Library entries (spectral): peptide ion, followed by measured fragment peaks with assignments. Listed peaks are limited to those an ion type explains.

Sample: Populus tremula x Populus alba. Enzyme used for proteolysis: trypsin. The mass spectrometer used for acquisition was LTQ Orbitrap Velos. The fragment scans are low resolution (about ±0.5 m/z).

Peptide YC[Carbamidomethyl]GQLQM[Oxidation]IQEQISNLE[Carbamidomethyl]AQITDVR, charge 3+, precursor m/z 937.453
274.15 36 y2
389.22 84 y3
490.37 46 y4
551.43 40 y9^2+
603.43 69 y5
699.62 20 y12-H2O^2+
731.57 61 y6
733.40 21 b6-NH3
750.50 26 b6
802.60 100 y7
901.19 47 y15^2+
903.13 46 b15-H2O^2+
912.31 54 b15^2+
988.70 48 y8
989.80 25 y8 13C
1005.35 22 b16^2+
1010.71 44 b8
1031.44 41 y17^2+
1040.60 26 b17^2+
1104.88 30 b18^2+
1138.63 36 b9
1161.40 91 b19^2+
1211.95 73 b20^2+
1215.82 36 y10 or y20^2+
1302.89 27 y11
1319.03 37 b22^2+
1508.92 33 b12
Probability correct: 85%